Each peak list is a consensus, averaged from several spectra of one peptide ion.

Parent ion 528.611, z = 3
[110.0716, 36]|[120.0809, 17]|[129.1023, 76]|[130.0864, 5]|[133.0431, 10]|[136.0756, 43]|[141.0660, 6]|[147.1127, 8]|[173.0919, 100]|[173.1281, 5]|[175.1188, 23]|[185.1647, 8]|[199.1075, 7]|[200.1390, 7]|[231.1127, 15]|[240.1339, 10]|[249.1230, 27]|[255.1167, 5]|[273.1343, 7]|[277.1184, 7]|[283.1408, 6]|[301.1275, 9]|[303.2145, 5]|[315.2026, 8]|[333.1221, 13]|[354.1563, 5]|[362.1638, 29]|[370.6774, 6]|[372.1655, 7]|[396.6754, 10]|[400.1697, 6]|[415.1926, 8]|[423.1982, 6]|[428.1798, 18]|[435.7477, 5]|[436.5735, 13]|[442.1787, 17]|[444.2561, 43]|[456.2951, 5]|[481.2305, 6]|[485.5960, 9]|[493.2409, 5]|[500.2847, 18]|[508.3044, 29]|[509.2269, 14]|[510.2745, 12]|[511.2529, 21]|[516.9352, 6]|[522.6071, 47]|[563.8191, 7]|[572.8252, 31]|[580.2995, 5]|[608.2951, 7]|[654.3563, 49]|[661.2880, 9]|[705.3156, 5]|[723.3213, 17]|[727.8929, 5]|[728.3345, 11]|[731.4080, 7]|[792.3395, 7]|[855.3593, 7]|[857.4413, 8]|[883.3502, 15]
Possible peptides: {"EFYEKPTTERKR": "99%"}
Mods: none | Elemental formula: C70H110N20O22 | Monoisotopic mass: 1582.8104 Da | Bonds covered: 7 of 11 | Taxon: Escherichia coli | Residues the ladder does not order: P6-R10
Ion assignments:
m/z 175.1188: y1
m/z 303.2145: y2
m/z 444.2561: y7(2+)
m/z 508.3044: y8(2+)
m/z 572.8252: y9(2+)
m/z 654.3563: y10(2+)
m/z 436.5735: y10(3+)
m/z 727.8929: y11(2+)
m/z 485.5960: y11(3+)
m/z 277.1184: b2
m/z 435.7477: y7-17(2+)
m/z 563.8191: y9-18(2+)
m/z 249.1230: a2
m/z 522.6071: precursor-18(3+)
m/z 120.0809: immonium F
m/z 136.0756: immonium Y

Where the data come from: The sample under study is from Escherichia coli. Precursors were fragmented using HCD.